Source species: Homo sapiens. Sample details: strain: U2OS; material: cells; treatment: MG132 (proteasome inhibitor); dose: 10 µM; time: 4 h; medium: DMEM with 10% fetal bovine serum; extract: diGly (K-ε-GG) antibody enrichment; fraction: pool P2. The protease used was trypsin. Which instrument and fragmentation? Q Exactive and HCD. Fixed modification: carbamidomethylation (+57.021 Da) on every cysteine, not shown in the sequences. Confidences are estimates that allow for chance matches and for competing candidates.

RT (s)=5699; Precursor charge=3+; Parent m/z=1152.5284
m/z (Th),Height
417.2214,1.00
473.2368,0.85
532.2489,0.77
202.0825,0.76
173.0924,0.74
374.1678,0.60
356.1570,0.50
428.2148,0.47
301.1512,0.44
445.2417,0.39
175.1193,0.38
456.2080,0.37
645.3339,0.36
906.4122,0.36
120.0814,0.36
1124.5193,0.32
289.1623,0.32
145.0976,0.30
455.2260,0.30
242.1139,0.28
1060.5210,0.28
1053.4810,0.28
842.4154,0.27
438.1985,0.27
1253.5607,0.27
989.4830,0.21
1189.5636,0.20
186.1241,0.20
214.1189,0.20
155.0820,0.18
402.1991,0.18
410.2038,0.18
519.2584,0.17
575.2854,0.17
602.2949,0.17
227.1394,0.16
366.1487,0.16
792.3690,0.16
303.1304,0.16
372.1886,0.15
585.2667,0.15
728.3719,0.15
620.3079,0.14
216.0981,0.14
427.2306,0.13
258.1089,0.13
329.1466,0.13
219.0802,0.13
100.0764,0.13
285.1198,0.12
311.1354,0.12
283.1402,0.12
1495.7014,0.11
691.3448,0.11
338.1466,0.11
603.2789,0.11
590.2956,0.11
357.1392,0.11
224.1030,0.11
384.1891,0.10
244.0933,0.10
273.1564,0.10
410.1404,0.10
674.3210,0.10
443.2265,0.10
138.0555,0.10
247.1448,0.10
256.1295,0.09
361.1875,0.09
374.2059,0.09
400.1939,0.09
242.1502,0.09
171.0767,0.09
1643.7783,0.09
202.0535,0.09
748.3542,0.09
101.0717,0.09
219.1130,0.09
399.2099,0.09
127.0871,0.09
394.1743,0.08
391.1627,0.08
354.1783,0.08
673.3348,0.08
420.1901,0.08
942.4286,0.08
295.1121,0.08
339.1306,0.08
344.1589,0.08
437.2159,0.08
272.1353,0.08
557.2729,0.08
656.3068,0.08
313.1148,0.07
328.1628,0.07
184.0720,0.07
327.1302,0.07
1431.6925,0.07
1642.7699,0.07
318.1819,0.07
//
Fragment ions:
m/z 175.1193: y1+
m/z 289.1623: y2+
m/z 417.2214: y3+
m/z 532.2489: y4+
m/z 645.3339: y5+
m/z 792.3690: y6+
m/z 906.4122: y7+
m/z 1053.4810: y8+
m/z 1124.5193: y9+
m/z 1253.5607: y10+
m/z 1495.7014: y11+
m/z 748.3542: y11++
m/z 1642.7699: y12+
m/z 173.0924: b2+
m/z 374.1678: b4+
m/z 473.2368: b5+
m/z 620.3079: b6+
m/z 691.3448: b7+
m/z 272.1353: y2-NH3+
m/z 399.2099: y3-H2O+
m/z 400.1939: y3-NH3+
m/z 728.3719: y6-CH4SO+
m/z 842.4154: y7-CH4SO+
m/z 989.4830: y8-CH4SO+
m/z 1060.5210: y9-CH4SO+
m/z 1189.5636: y10-CH4SO+
m/z 1431.6925: y11-CH4SO+
m/z 155.0820: b2-H2O+
m/z 242.1139: b3-H2O+
m/z 356.1570: b4-H2O+
m/z 357.1392: b4-NH3+
m/z 455.2260: b5-H2O+
m/z 456.2080: b5-NH3+
m/z 602.2949: b6-H2O+
m/z 603.2789: b6-NH3+
m/z 673.3348: b7-H2O+
m/z 674.3210: b7-NH3+
m/z 145.0976: a2+
m/z 445.2417: a5+
m/z 184.0720: SN-H2O internal
m/z 186.1241: NV-CO internal
m/z 202.0825: SN internal
m/z 214.1189: NV internal
m/z 216.0981: QS internal
m/z 219.0802: AM(ox) internal
m/z 219.1130: FA internal
m/z 242.1502: QI internal
m/z 244.0933: DQ internal
m/z 247.1448: VF internal
m/z 258.1089: QE internal
m/z 283.1402: SNV-H2O internal
m/z 285.1198: TSN-H2O internal
m/z 295.1121: M(ox)F internal
m/z 301.1512: SNV internal
m/z 303.1304: TSN internal
m/z 318.1819: VFA internal
m/z 344.1589: QSQ internal
m/z 354.1783: K(gg)E-H2O internal
m/z 361.1875: NVF internal
m/z 366.1487: FAM(ox) internal
m/z 372.1886: K(gg)E internal
m/z 391.1627: FDQ internal
m/z 402.1991: TSNV internal
m/z 410.1404: M(ox)FD internal
m/z 443.2265: K(gg)EA internal
m/z 519.2584: EFK(gg) internal
m/z 590.2956: FK(gg)EA internal
m/z 101.0717: immonium Q
m/z 120.0814: immonium F
m/z 1643.7783: y12+ isotope
Possible identities:
1. ATSNVFAM(ox)FDQSQIQEFK(gg)EAFNM(ox)IDQNR	0.99
Mods: oxidation on M8, a diglycine remnant of ubiquitin on K18 and oxidation on M23; Precursor mass error: +2.2 ppm; Intensity explained: 82%; Bond coverage: 17 of 27; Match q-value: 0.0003